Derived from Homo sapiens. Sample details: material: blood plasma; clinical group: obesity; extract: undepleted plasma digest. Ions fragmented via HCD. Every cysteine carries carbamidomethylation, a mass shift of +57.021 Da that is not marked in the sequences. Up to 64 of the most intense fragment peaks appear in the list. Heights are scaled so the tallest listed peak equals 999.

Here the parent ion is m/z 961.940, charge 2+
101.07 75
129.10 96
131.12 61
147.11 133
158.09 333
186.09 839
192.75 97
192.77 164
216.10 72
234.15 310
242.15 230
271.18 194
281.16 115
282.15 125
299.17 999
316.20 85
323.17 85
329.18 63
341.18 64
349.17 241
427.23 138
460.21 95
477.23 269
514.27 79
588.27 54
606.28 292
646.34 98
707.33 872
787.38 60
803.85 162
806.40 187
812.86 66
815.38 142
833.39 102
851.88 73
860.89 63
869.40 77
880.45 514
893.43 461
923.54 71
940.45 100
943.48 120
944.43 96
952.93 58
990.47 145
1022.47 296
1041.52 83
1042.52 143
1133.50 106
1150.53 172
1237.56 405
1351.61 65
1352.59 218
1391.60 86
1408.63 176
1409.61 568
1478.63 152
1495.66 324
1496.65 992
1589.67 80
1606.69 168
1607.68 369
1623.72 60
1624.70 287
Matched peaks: 101.07 -> Imm-Q; 129.10 -> y1-H2O; 147.11 -> y1; 158.09 -> a2; 186.09 -> b2; 216.10 -> internal QS; 234.15 -> y2; 242.15 -> internal LQ; 271.18 -> a3; 281.16 -> b3-H2O; 282.15 -> b3-NH3; 299.17 -> b3; 329.18 -> internal LQS; 349.17 -> y3; 427.23 -> b4; 460.21 -> y4-NH3; 477.23 -> y4; 514.27 -> b5; 588.27 -> y5-H2O; 606.28 -> y5; 707.33 -> y6; 803.85 -> y15-H2O^2; 806.40 -> y7; 812.86 -> y15^2; 869.40 -> y16^2; 893.43 -> y8; 952.93 -> prec-H2O^2; 1022.47 -> y9; 1133.50 -> y10-NH3; 1150.53 -> y10; 1237.56 -> y11; 1352.59 -> y12; 1391.60 -> y13-H2O; 1409.61 -> y13; 1478.63 -> y14-H2O; 1496.65 -> y14; 1606.69 -> y15-H2O; 1607.68 -> y15-NH3; 1624.70 -> y15
Top hit: NALQSGN(+0.98)SQESVTEQDSK (confident)
Molecular formula: C75H123N23O36 | Monoisotopic mass: 1921.8501 Da | Explained intensity: 77% | Cleavages seen: 16 of 17 | Observed mass: 1921.865 Da